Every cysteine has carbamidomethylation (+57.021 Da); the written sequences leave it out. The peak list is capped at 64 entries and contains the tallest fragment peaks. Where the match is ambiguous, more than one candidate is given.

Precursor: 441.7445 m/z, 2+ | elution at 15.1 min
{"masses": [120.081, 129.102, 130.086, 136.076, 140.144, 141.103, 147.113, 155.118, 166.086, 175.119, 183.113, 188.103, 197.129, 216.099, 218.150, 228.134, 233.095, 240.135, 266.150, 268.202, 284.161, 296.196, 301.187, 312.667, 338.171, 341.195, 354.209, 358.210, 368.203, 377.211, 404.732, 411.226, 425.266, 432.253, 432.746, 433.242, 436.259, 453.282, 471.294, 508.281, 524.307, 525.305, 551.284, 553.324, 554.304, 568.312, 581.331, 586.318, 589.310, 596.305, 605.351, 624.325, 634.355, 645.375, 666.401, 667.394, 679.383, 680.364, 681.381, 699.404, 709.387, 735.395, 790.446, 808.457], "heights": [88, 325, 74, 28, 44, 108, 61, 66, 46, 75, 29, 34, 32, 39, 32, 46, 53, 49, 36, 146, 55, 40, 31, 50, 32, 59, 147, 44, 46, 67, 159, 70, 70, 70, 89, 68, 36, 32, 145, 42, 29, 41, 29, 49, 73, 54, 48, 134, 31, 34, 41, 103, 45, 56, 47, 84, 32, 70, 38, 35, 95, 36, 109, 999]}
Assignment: NTLQ(+0.98)LHR
How sure: tentative
Close rivals: KAEEHIR - doubtful
Another sequence also explains some of the peaks.
Precursor neutral mass: 881.474 Da
Peaks accounted for, assuming the first: 432.746 [precursor-H2O^2+]; 667.394 [y5]; 175.119 [y1]; 554.304 [y4]; 425.266 [y3]; 216.099 [b2]; 188.103 [a2]; 301.187 [a3]

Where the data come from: The origin of the sample is Homo sapiens. For digestion, trypsin was used. Instrument: LTQ Orbitrap Elite; fragmentation: HCD.